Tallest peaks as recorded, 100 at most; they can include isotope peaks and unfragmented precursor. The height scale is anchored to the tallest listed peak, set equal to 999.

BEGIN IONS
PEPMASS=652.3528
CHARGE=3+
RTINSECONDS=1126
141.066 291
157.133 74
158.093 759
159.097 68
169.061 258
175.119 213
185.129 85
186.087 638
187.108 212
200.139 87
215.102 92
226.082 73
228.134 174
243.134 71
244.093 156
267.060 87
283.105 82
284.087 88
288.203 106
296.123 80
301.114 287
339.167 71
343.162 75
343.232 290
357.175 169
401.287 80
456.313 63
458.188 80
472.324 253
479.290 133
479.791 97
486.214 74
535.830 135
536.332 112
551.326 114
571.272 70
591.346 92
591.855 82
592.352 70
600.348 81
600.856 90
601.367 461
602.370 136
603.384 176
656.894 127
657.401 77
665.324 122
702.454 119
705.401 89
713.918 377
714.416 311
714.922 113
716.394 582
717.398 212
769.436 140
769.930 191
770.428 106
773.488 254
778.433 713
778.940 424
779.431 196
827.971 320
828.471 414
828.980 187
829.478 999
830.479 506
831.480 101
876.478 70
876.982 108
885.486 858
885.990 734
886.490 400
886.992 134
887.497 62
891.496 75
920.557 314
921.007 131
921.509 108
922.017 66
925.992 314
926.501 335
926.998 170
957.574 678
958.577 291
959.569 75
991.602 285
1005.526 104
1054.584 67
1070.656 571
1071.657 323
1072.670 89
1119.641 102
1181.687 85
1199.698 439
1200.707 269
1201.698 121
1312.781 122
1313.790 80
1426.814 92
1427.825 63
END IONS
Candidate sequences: {"NADVENLELKLDEAILR": "99%"}
Formula: C84H143N23O30 | Explained intensity: 79% | Measured neutral mass: 1954.037 Da | Order not fixed by the main ion series: none
Marked peaks:
AI-CO internal 157.133
a_2 158.093
a_2+i 159.097
b_2-NH3 169.061
y_1 175.119
AI internal 185.129
b_2 186.087
DV-CO internal 187.108
NL-CO internal 200.139
DV internal 215.102
EN-H2O internal 226.082
NL internal 228.134
LE internal 243.134
EN internal 244.093
b_3-H2O 283.105
b_3-NH3 284.087
y_2 288.203
b_3 301.114
ENL-H2O internal 339.167
VEN internal 343.162
ENL internal 357.175
y_3 401.287
DVEN internal 458.188
y_4 472.324
y_8²⁺ 479.290
y_8²⁺+i 479.791
y_9²⁺ 535.830
y_9²⁺+i 536.332
y_10-H2O²⁺ 591.346
y_10²⁺ 600.348
y_5 601.367
y_5+i 602.370
y_11²⁺ 656.894
y_11²⁺+i 657.401
y_12-NH3²⁺ 705.401
y_12²⁺ 713.918
y_12²⁺+i 714.416
y_12²⁺+2i 714.922
y_6 716.394
y_6+i 717.398
y_13-H2O²⁺ 769.436
y_13-NH3²⁺ 769.930
y_13-NH3²⁺+i 770.428
y_13²⁺ 778.433
y_13²⁺+i 778.940
y_14²⁺ 827.971
y_14²⁺+i 828.471
y_7 829.478
y_7+i 830.479
y_7+2i 831.480
y_15-H2O²⁺ 876.478
y_15-H2O²⁺+i 876.982
y_15²⁺ 885.486
y_15²⁺+i 885.990
y_15²⁺+2i 886.490
y_15²⁺+3i 886.992
y_16²⁺ 921.007
y_16²⁺+i 921.509
y_16²⁺+2i 922.017
y_8 957.574
y_8+i 958.577
y_9 1070.656
y_9+i 1071.657
y_9+2i 1072.670
y_10-H2O 1181.687
y_10 1199.698
y_10+i 1200.707
y_11 1312.781
y_11+i 1313.790
y_12 1426.814
y_12+i 1427.825

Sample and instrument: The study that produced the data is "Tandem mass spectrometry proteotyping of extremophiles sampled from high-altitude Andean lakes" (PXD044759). Sample conditions: organism: unclassified Chromatiaceae bacterium; strain: isolate SS13; material: cells. Protease for the digest: trypsin. The mass spectrometer was Q Exactive HF.